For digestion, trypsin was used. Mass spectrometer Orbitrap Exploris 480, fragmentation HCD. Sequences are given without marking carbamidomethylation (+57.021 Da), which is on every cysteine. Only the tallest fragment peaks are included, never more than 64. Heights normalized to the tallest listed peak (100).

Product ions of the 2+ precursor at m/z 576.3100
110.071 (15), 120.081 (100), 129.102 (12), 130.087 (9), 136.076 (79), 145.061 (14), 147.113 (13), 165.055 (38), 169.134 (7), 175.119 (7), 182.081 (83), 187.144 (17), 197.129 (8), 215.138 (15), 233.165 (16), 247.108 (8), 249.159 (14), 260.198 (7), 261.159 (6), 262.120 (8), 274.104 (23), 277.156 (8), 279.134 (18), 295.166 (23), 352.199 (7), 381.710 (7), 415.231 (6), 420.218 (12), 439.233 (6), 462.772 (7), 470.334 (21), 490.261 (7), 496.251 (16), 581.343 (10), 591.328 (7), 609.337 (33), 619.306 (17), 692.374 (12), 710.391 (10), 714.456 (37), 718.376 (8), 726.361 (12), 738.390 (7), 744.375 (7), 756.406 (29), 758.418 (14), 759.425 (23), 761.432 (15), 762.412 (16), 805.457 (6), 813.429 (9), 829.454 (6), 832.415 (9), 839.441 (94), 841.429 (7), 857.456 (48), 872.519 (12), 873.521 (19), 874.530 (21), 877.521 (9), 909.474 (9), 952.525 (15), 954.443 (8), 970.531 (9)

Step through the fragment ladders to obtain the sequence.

The precursor ion (m/z 576.3100, charge 2+) has a neutral mass of 1150.605 Da.

The b ions, taken from the N-terminus, build up from a proton (1.007):
b2 215.138: +214.131 = perhaps L/I + T (order unknown)
b3 352.199: +137.061 = H
b4 439.233: +87.034 = S
b5 496.251: +57.018 = G
b6 609.337: +113.086 = L/I
b7 756.406: +147.069 = F
b8 857.456: +101.050 = T
b9 970.531: +113.075 = L/I
From the last b ion up to MH+ less water: 163.07 = Y

Combined: [214.131 Da]HSGLFTLY. These steps give only the mass of each gap. Leu and Ile weigh the same, so both are written L.

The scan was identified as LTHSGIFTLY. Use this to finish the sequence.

214.131 = LT (calculated 214.132)
Peptide mass: 1150.602 Da (calculated).

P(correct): 0.99
Peak assignments:
mz,ion
110.071,imm(H)
120.081,imm(F)
136.076,imm(Y)
145.061,int SG
182.081,y1+
187.144,a2+
197.129,b2-H2O+
215.138,b2+
233.165,int IF-CO
261.159,int IF
277.156,y2-H2O+
295.166,y2+
352.199,b3+
439.233,b4+
496.251,b5+
581.343,a6+
591.328,b6-H2O+
609.337,b6+
738.390,b7-H2O+
756.406,b7+
829.454,a8+
839.441,b8-H2O+
857.456,b8+
952.525,b9-H2O+
970.531,b9+